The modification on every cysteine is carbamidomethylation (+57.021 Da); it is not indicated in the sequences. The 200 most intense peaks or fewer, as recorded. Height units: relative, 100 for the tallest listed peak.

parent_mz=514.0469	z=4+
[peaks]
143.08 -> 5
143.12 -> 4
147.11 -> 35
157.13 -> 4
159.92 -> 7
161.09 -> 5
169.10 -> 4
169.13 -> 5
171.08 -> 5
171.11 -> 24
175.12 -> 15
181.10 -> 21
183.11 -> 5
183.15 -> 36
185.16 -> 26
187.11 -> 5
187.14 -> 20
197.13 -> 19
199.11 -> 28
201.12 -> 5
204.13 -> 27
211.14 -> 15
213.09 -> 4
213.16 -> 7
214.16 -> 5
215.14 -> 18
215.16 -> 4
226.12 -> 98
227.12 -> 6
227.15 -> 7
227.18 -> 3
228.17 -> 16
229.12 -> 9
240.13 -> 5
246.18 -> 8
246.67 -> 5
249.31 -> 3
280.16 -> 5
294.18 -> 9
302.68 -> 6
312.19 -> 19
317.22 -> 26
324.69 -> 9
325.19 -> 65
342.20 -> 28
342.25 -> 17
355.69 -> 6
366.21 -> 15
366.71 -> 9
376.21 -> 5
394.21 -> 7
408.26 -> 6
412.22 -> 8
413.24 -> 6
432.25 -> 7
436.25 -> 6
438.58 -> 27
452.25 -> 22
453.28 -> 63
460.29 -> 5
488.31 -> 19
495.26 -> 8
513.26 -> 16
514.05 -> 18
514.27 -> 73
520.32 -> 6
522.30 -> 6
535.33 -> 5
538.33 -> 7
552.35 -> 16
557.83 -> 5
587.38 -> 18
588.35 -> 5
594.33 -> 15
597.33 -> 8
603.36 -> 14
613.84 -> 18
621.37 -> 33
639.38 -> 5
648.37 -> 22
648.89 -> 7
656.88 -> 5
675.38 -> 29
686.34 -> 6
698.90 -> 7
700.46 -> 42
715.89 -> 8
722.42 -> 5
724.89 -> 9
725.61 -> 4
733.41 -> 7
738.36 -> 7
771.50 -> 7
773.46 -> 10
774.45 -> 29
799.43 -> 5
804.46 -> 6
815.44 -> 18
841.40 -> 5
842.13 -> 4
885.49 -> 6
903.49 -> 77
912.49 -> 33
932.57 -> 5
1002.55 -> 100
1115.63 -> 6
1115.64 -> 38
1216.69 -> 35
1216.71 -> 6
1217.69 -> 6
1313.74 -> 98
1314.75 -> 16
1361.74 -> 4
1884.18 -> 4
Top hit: KVPQVSTPTLVEVSRS(+27.99)LGK
Estimated confidence: strong, 85%
Lower-ranked matches: something else, very weak, 15%
Modified residues: formylation on S16; Calculated mass: 2052.1579 Da; Matched intensity: 66%; Protein: Albumin (ALB, P02769); Order not shown by the fragments: K1-V2, P3-Q4
Annotated peaks: 143.12 is int LG-CO, 147.11 is y1, 169.13 is int VP-CO, 171.11 is int LG, 181.10 is int TP-H2O, 185.16 is int LV-CO, 187.11 is y2-NH3, 187.14 is int TL-CO, 197.13 is int VP, 199.11 is int TP, 201.12 is int VE-CO, 204.13 is y2, 211.14 is b2-NH3, 213.16 is int LV, 215.14 is int TL, 226.12 is int PQ, 227.12 is int PQ M+1, 227.15 is b4++, 228.17 is b2, 229.12 is int VE, 294.18 is int PTL-H2O, 312.19 is int PTL, 317.22 is y3, 325.19 is int VPQ, 342.20 is int LVE, 412.22 is int PQVS, 413.24 is int TPTL, 432.25 is y4, 436.25 is b4-NH3, 438.58 is y12+++, 452.25 is y8++, 453.28 is b4, 513.26 is int PQVST, 514.05 is p++++, 535.33 is b5-NH3, 552.35 is b5, 588.35 is y5, 621.37 is b6-H2O, 639.38 is b6, 648.37 is y12-H2O++, 675.38 is y6, 698.90 is y13-H2O++, 722.42 is b7-H2O, 774.45 is y7, 903.49 is y8, 1002.55 is y9, 1115.64 is y10, 1216.69 is y11, 1217.69 is y11 M+1, 1313.74 is y12, 1314.75 is y12 M+1

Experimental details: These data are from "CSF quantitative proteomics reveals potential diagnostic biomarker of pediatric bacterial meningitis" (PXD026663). Source organism: Homo sapiens. Digest: trypsin. Instrument for these spectra: Q Exactive. The software merged each recognised isotope cluster into one peak at charge 1.